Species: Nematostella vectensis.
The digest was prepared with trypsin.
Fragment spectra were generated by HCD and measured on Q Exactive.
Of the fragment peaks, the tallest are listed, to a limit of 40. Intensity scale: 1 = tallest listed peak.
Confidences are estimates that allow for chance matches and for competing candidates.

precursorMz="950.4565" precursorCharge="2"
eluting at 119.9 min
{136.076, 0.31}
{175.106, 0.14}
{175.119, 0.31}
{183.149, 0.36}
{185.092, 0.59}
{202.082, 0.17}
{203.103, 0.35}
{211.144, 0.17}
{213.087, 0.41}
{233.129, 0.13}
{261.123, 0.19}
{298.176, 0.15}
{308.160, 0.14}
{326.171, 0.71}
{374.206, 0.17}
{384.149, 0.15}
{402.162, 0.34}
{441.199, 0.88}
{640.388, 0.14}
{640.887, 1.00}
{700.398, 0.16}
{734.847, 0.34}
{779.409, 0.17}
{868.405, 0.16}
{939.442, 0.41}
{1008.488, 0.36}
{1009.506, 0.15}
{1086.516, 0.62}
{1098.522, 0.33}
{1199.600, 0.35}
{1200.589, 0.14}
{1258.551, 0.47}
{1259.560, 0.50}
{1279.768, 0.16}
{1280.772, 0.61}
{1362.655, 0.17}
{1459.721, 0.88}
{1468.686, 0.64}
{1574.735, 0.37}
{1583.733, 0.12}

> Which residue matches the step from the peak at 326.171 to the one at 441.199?
The step is 115.028; aspartate (D) has residue mass 115.027 and matches it.

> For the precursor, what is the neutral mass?
Mass (neutral) 1898.898 Da, computed as (m/z − 1.00728) × 2.

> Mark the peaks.
- 136.076: immonium Y
- 183.149: int(PI-28)
- 185.092: a2
- 211.144: int(PI)
- 213.087: b2
- 233.129: int(PY-28)
- 261.123: int(PY)
- 298.176: a3
- 308.160: b3-18
- 326.171: b3
- 374.206: int(PYL)
- 441.199: b4
- 868.405: y7
- 939.442: y8
- 1086.516: y9
- 1199.600: y10
- 1362.655: y11
- 1459.721: y12
- 1574.735: y13

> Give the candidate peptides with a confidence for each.
1. DPIDPYLFAYEETQAK (0.99)

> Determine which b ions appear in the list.
b2, b3 and b4.